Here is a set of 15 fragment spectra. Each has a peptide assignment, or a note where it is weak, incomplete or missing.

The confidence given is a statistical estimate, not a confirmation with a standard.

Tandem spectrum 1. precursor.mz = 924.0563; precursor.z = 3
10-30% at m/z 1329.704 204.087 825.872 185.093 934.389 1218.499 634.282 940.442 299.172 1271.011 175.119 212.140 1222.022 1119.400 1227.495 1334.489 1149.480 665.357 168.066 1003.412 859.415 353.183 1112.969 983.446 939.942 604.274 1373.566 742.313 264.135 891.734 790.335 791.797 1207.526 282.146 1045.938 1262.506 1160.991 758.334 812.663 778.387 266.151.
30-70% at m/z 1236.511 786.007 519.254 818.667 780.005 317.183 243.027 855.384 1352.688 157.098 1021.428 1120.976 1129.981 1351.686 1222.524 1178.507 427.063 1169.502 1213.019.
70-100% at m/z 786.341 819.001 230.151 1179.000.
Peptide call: TKSPPASSAASADQHSQSGSS(+79.97)SDNTER
ID confidence: tentative
Other possibilities: TKSPPASSAASADQHSQSGSSS(+79.97)DNTER (tentative); TKSPPASSAASADQHSQSGS(+79.97)SSDNTER (speculative)
Peak assignments (first sequence): 819.001 (y24^3+i) | 230.151 (b2) | 1179.000 (y24-H3PO4^2+i) | 1236.511 (y12-H3PO4) | 519.254 (y4) | 818.667 (y24^3) | 317.183 (b3) | 157.098 (internal-SP-CO) | 1021.428 (y10-H3PO4) | 1129.981 (y23-H3PO4^2) | 1222.524 (y25-H3PO4^2+i) | 1178.507 (y24-H3PO4^2) | 185.093 (internal-SP) | 934.389 (y9-H3PO4) | 1218.499 (y24-H2O^2) | 634.282 (y5) | 299.172 (b3-H2O) | 1271.011 (y25^2) | 175.119 (y1) | 212.140 (b2-H2O) | 1222.022 (y25-H3PO4^2) | 1119.400 (y10) | 1227.495 (y24^2) | 1334.489 (y12) | 1149.480 (y11-H3PO4) | 353.183 (internal-SPPA) | 1373.566 (y13-H3PO4) | 264.135 (internal-SPP-H2O) | 790.335 (y7-H3PO4) | 791.797 (y14-NH3^2) | 282.146 (internal-SPP) | 1045.938 (y21-H3PO4^2) | 1262.506 (y25-NH3^2) | 266.151 (internal-PPA)

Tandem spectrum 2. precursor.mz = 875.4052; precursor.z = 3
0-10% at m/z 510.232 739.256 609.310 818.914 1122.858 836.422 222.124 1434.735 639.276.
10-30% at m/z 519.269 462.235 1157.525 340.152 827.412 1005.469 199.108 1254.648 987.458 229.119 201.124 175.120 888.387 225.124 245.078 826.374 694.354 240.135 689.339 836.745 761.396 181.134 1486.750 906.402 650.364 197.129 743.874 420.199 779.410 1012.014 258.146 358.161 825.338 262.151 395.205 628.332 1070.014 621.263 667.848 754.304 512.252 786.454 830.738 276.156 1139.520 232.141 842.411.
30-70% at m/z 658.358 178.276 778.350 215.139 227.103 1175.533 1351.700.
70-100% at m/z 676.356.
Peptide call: ELDEPGHQVST(+79.97)PPNEQKPVWEK
ID confidence: fair
Other possibilities: ELDEPGHQVS(+79.97)TPPNEQKPVWEK (speculative)
Peak assignments (first sequence): 676.356 (y11^2) | 658.358 (y5) | 215.139 (a2) | 227.103 (internal-EP) | 1175.533 (b11-H3PO4) | 1351.700 (y11) | 519.269 (internal-PGHQV) | 462.235 (y3) | 340.152 (b3-H2O) | 1005.469 (b9) | 199.108 (internal-EP-CO) | 1254.648 (y10) | 987.458 (b9-H2O) | 229.119 (internal-LD) | 201.124 (internal-LD-CO) | 888.387 (b8-H2O) | 225.124 (b2-H2O) | 245.078 (internal-DE) | 694.354 (internal-PPNEQK) | 761.396 (y13-H3PO4^2) | 906.402 (b8) | 197.129 (internal-PV) | 420.199 (internal-PGHQ) | 258.146 (y2-H2O) | 358.161 (b3) | 667.848 (y11-NH3^2) | 512.252 (internal-PVWE) | 786.454 (y6) | 276.156 (y2) | 1434.735 (y12-H3PO4)

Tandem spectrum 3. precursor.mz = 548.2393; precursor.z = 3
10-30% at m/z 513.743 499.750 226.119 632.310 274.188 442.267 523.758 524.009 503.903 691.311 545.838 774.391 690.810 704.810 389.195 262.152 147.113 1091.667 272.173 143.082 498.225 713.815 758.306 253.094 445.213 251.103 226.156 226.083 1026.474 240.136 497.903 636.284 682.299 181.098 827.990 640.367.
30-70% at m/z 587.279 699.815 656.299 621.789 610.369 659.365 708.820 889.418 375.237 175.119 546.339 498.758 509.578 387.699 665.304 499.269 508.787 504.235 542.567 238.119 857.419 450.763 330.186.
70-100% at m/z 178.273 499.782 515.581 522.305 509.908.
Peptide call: KSSS(+79.97)FHDDHFLSR
ID confidence: fair
Other possibilities: KSS(+79.97)SFHDDHFLSR (speculative); KS(+79.97)SSFHDDHFLSR (speculative)
Peak assignments (first sequence): 515.581 (prec-H3PO4^3) | 522.305 (y4) | 587.279 (y9^2) | 621.789 (y10-H3PO4^2) | 659.365 (y5) | 708.820 (y12-H3PO4^2) | 889.418 (y7) | 375.237 (y3) | 175.119 (y1) | 387.699 (y6^2) | 665.304 (y11-H3PO4^2) | 542.567 (prec-NH3^3) | 330.186 (y5^2) | 513.743 (y8^2) | 774.391 (y6) | 262.152 (y2) | 143.082 (b3-H2O^2) | 253.094 (internal-HD) | 445.213 (y7^2) | 1026.474 (y8)

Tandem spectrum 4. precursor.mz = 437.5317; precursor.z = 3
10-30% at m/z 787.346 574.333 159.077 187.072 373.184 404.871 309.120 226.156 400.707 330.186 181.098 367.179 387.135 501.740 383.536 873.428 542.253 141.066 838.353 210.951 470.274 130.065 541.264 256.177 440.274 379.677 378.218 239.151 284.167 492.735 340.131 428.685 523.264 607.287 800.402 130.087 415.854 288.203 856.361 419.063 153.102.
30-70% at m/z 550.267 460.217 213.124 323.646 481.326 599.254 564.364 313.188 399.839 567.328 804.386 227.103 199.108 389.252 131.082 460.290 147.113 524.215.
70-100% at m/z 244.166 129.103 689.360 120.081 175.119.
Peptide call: IPEC(+57.02)QGSKS(+79.97)PK
ID confidence: fair
Other possibilities: IPEC(+57.02)QGS(+79.97)KSPK (speculative)
Peak assignments (first sequence): 244.166 (y2) | 129.103 (y1-H2O) | 550.267 (y10-H3PO4^2) | 599.254 (y10^2) | 313.188 (y3-H3PO4) | 399.839 (y10^3) | 147.113 (y1) | 404.871 (prec-H3PO4^3) | 226.156 (y2-H2O) | 501.740 (y9-H3PO4^2) | 873.428 (y8-H3PO4) | 130.087 (y1-NH3)

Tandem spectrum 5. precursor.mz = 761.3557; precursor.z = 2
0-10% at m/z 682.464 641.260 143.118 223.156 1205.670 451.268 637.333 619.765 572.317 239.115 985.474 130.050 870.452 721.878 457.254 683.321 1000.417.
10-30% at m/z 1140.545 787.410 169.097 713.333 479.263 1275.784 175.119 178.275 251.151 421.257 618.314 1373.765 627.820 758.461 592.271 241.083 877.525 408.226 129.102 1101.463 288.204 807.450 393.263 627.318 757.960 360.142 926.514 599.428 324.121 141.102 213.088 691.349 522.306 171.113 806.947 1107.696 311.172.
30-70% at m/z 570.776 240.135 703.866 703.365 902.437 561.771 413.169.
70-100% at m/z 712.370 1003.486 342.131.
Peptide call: GILHTDSQSQS(+79.97)LR
ID confidence: tentative
Other possibilities: GILHTDSQS(+79.97)QSLR (speculative); GILHTDS(+79.97)QSQSLR (speculative)
Peak assignments (first sequence): 712.370 (prec-H3PO4^2) | 1003.486 (y9-H3PO4) | 570.776 (y10-H3PO4^2) | 902.437 (y8-H3PO4) | 1140.545 (y10-H3PO4) | 787.410 (y7-H3PO4) | 175.119 (y1) | 421.257 (b4) | 627.820 (y11-H3PO4^2+i) | 1101.463 (y9) | 288.204 (y2) | 393.263 (a4) | 627.318 (y11-H3PO4^2) | 522.306 (b5) | 171.113 (b2) | 143.118 (a2) | 637.333 (b6) | 619.765 (y10^2) | 572.317 (y5-H3PO4) | 1000.417 (y8)

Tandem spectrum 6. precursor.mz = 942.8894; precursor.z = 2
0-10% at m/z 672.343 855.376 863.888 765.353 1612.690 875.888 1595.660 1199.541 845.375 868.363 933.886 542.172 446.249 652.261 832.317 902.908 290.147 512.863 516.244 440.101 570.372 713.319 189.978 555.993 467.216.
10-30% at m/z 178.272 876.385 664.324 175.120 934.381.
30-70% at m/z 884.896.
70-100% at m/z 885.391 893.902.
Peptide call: not identified

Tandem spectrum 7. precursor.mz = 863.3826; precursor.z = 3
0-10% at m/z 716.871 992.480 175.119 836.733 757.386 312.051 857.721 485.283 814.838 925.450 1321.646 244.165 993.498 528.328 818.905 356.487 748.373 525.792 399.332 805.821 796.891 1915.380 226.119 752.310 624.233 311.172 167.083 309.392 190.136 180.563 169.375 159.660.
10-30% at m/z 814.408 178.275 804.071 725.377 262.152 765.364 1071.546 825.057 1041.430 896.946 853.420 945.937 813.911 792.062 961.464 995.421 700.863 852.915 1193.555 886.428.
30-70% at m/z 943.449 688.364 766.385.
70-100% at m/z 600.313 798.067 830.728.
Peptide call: ISQRDPS(+79.97)PESNKKGES(+79.97)PSLESR
ID confidence: firm
Other possibilities: none found
Formula: C99H168N32O45P2
Monoisotopic mass: 2587.1317 Da
Peak assignments: 600.313 (b5) | 830.728 (prec-H3PO4^3) | 943.449 (y9-H3PO4) | 688.364 (y6) | 766.385 (b7-H3PO4) | 814.408 (y15-H3PO4^2+i) | 725.377 (b13-H3PO4^2) | 262.152 (y2) | 765.364 (b13-H2O^2) | 1071.546 (y10-H3PO4) | 1041.430 (y9) | 945.937 (y17-H3PO4^2) | 813.911 (y15-H3PO4^2) | 700.863 (y13-H3PO4^2) | 1193.555 (b11-H3PO4) | 886.428 (y8-H3PO4) | 992.480 (b9-H3PO4) | 175.119 (y1) | 757.386 (y7-H3PO4) | 485.283 (b4) | 1321.646 (b12-H3PO4) | 993.498 (b9-H3PO4+i) | 311.172 (b3-H2O)

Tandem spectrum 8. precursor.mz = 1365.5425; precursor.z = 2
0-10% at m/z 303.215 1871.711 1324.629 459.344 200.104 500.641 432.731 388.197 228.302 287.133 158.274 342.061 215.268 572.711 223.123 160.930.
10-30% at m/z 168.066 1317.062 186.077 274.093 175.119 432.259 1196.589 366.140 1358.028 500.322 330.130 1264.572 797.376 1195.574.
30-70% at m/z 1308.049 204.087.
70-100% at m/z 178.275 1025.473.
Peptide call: no reliable match

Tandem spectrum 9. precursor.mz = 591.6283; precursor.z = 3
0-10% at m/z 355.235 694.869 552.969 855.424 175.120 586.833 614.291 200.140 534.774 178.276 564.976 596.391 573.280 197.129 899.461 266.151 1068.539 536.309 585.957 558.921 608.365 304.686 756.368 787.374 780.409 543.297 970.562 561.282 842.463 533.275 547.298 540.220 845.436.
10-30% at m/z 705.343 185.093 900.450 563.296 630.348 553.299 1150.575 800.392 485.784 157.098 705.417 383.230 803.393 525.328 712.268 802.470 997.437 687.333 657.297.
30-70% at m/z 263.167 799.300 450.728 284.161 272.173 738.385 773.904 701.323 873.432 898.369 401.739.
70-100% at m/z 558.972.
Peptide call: KASESTTPAPPT(+79.97)PRPR
ID confidence: firm
Other possibilities: none found
Formula: C72H122N23O27P
Monoisotopic mass: 1771.8618 Da
Peak assignments: 558.972 (prec-H3PO4^3) | 263.167 (y4^2) | 450.728 (y7^2) | 272.173 (y2) | 738.385 (y14-H3PO4^2) | 773.904 (y15-H3PO4^2) | 873.432 (b9) | 401.739 (y7-H3PO4^2) | 705.343 (b7) | 900.450 (y7) | 630.348 (y12-H3PO4^2) | 1150.575 (b12-H3PO4) | 485.784 (y9-H3PO4^2) | 705.417 (y6-H3PO4) | 803.393 (y6) | 525.328 (y4) | 802.470 (y7-H3PO4) | 687.333 (b7-H2O) | 694.869 (y13-H3PO4^2) | 855.424 (b9-H2O) | 175.120 (y1) | 586.833 (y11-H3PO4^2) | 200.140 (b2) | 534.774 (y9^2) | 266.151 (internal-PAP) | 1068.539 (y9) | 536.309 (y10-H3PO4^2) | 585.957 (prec-NH3^3) | 608.365 (y5-H3PO4) | 304.686 (y5-H3PO4^2) | 787.374 (y14^2) | 970.562 (y9-H3PO4) | 845.436 (a9)

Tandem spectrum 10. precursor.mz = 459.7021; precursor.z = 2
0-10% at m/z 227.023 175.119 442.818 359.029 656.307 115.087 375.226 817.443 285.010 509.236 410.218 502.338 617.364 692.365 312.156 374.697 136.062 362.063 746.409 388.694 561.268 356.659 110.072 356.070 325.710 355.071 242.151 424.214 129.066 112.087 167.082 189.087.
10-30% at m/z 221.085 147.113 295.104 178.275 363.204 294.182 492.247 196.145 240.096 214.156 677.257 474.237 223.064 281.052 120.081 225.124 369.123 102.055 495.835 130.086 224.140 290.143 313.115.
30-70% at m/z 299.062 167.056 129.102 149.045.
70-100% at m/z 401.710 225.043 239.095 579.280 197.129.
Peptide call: QLSES(+79.97)FK
ID confidence: firm
Other possibilities: none found
Formula: C37H60N9O16P
Monoisotopic mass: 917.3896 Da
Peak assignments: 579.280 (y5-H3PO4) | 129.102 (y1-H2O) | 147.113 (y1) | 363.204 (y3-H3PO4) | 294.182 (y2) | 492.247 (y4-H3PO4) | 214.156 (a2) | 677.257 (y5) | 120.081 (immonium F) | 225.124 (b2-NH3) | 102.055 (immonium E) | 130.086 (y1-NH3) | 224.140 (b2-H2O) | 290.143 (y5-H3PO4^2) | 692.365 (y6-H3PO4) | 312.156 (b3-NH3) | 242.151 (b2)

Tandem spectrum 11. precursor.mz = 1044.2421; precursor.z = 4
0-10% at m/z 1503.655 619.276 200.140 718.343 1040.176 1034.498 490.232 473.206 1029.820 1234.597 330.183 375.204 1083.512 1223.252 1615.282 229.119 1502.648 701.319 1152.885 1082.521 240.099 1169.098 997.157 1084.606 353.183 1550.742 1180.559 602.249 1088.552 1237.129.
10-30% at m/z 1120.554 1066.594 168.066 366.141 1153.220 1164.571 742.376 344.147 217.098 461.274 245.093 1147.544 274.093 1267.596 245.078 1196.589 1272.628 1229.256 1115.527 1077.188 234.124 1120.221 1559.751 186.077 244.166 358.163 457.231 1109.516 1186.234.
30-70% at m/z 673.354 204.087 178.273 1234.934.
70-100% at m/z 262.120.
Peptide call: not identified

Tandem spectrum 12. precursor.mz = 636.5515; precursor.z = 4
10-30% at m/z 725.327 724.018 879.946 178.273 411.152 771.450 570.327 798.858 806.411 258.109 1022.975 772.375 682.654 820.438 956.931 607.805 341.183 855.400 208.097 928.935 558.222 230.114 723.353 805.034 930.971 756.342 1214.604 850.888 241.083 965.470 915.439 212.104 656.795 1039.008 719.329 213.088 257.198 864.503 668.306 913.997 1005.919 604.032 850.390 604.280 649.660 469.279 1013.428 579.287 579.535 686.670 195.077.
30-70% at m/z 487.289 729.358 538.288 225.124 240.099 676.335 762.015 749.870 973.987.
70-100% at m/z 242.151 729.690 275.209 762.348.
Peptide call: LQQESTFLFHGNKTEDT(+79.97)PDKK
ID confidence: firm
Other possibilities: none found
Formula: C108H168N29O40P
Monoisotopic mass: 2542.1741 Da
Peak assignments: 242.151 (b2) | 275.209 (y2) | 487.289 (y4) | 225.124 (b2-NH3) | 240.099 (internal-QE-H2O) | 676.335 (y12-H3PO4^2) | 749.870 (y13-H3PO4^2) | 973.987 (y17-H3PO4^2) | 725.327 (y12^2) | 879.946 (y15-H3PO4^2) | 570.327 (y5-H3PO4) | 798.858 (y13^2) | 806.411 (y14-H3PO4^2) | 258.109 (internal-QE) | 1022.975 (y17^2) | 341.183 (internal-PDK) | 855.400 (y14^2) | 928.935 (y15^2) | 230.114 (internal-QE-CO) | 915.439 (y8-H3PO4) | 656.795 (y11^2) | 213.088 (internal-PD) | 257.198 (y2-H2O) | 668.306 (y5) | 469.279 (y4-H2O) | 1013.428 (y8)

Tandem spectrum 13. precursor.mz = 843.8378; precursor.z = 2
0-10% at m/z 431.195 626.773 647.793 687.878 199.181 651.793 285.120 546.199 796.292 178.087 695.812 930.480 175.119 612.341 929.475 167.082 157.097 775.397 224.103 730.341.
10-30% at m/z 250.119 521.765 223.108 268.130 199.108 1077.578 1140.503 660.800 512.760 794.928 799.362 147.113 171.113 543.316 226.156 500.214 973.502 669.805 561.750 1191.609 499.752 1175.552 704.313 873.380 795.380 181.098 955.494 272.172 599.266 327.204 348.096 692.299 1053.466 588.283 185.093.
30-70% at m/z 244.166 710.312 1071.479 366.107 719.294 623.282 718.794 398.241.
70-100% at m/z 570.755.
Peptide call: YSPTS(+79.97)PTYSPTT(+79.97)PK
ID confidence: good
Other possibilities: YSPTS(+79.97)PTYS(+79.97)PTTPK (speculative)
Formula: C69H105N15O30P2
Monoisotopic mass: 1685.6627 Da
Peak assignments (first sequence): 570.755 (y10-H3PO4^2) | 244.166 (y2) | 710.312 (y6) | 1071.479 (y9) | 366.107 (internal-PTS(+79.97)) | 719.294 (y12^2+i) | 623.282 (y5) | 718.794 (y12^2) | 223.108 (a2) | 199.108 (internal-PT) | 1140.503 (y10-H3PO4) | 147.113 (y1) | 171.113 (internal-PT-CO) | 226.156 (y2-H2O) | 973.502 (y9-H3PO4) | 669.805 (y12-H3PO4^2) | 873.380 (y7) | 181.098 (internal-PT-H2O) | 327.204 (y3-H3PO4) | 348.096 (internal-PTS(+79.97)-H2O) | 692.299 (y6-H2O) | 1053.466 (y9-H2O) | 185.093 (internal-SP) | 431.195 (b4-H2O) | 796.292 (b7-H2O) | 612.341 (y6-H3PO4) | 167.082 (internal-SP-H2O) | 157.097 (internal-SP-CO) | 775.397 (y7-H3PO4)

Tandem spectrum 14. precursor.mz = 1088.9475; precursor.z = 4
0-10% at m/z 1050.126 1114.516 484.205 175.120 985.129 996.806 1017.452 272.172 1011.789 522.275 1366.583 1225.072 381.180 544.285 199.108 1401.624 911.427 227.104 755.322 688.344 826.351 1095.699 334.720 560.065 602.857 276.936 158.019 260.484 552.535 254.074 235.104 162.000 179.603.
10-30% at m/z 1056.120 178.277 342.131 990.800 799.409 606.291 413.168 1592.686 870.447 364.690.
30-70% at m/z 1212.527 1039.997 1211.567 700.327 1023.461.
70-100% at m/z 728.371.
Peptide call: no reliable match

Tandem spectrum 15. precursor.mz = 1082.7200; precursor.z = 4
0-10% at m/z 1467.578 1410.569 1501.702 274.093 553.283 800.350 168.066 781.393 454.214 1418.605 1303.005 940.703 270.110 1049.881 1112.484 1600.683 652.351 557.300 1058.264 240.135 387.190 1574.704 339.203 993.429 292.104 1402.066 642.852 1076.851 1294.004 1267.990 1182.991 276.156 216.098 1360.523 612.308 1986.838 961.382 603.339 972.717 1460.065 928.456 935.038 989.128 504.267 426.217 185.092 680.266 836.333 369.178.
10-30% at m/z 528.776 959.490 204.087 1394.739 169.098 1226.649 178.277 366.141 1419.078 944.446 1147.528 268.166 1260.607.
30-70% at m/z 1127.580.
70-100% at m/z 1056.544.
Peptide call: no confident match

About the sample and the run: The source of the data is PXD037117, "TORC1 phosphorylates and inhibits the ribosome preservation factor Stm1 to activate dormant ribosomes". The study covers Saccharomyces cerevisiae and Homo sapiens. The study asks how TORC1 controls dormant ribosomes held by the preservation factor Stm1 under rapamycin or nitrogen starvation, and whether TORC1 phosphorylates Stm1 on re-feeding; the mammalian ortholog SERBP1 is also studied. Instrument | Orbitrap Fusion Lumos.